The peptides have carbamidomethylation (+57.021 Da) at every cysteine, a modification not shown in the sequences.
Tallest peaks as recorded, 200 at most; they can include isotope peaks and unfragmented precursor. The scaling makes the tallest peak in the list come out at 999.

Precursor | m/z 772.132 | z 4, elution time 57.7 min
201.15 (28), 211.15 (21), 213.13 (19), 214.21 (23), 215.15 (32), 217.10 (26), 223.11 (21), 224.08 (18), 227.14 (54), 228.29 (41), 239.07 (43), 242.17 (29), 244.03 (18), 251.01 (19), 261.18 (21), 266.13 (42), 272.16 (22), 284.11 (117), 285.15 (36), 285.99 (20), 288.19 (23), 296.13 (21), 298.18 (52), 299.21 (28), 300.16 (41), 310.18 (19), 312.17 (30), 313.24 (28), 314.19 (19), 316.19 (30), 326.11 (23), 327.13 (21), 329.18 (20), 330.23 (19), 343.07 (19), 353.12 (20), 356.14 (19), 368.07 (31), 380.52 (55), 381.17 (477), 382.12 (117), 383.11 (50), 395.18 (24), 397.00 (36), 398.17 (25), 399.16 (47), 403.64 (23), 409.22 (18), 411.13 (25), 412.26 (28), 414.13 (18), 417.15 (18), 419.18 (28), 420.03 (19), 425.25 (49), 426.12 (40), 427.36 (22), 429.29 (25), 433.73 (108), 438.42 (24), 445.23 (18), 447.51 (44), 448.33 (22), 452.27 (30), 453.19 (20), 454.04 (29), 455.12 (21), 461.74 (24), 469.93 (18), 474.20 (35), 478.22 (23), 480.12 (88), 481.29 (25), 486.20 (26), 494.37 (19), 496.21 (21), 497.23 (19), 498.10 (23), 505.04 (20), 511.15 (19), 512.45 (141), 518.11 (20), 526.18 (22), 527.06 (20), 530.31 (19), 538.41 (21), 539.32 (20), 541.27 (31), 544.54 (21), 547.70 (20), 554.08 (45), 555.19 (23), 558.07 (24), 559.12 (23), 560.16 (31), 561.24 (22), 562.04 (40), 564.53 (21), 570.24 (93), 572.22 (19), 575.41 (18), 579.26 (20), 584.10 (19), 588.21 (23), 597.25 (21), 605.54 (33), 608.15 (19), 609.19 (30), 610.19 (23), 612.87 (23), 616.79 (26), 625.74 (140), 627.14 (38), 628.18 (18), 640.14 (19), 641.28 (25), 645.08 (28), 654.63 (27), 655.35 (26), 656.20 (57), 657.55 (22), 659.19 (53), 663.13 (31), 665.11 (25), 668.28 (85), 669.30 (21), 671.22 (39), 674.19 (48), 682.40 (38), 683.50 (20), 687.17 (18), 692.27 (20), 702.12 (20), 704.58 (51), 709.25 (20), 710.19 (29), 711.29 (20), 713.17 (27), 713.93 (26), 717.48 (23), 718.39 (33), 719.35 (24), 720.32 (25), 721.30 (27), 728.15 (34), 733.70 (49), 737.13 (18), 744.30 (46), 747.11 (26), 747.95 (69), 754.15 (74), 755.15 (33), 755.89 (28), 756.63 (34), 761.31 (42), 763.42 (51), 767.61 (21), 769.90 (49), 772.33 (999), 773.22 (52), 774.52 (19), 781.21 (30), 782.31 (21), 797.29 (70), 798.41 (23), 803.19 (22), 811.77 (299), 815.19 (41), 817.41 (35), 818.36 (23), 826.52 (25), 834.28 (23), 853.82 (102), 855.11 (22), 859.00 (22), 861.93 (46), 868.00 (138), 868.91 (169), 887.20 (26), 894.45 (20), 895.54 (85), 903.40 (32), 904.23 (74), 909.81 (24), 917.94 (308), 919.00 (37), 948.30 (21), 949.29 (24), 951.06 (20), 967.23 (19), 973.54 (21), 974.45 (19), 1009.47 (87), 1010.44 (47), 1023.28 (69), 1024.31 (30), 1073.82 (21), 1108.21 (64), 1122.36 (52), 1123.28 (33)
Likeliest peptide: THESDTGS[-18.0106]PEVQIAILTDSINNLNEHLR
How sure: 50%
Other contenders: THESDTGSPE[-18.0106]VQIAILTDSINNLNEHLR (20%); THESDT[-18.0106]GSPEVQIAILTDSINNLNEHLR (10%)
These differ only in where the modification sits.
Source protein: Small ribosomal subunit protein uS15 (rpsO, P21473)
Position in protein: 17-44
Species: Bacillus subtilis
Observed mass: 3084.499 Da
Marked peaks (first sequence):
y2	288.19
y3	425.25
y5	668.28
y7	895.54
y8	1009.47
y13++	769.90
y15++	861.93
b2	239.07
b5	570.24
b6	671.22
b8	797.29
b8++	399.16
b10++	512.45
b11	1122.36
b12++	625.74
y6-H2O	763.42
y5 iso1	669.30
b8 iso1	798.41
y8 iso1	1010.44
b11 iso1	1123.28

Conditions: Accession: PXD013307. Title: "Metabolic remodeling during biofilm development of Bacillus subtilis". The sample under study is from Bacillus subtilis subsp. subtilis NCIB 3610 = ATCC 6051 = DSM 10. Protein cleavage by trypsin. The peptide ions were fragmented by HCD. The fragment scans are low resolution (about ±0.5 m/z).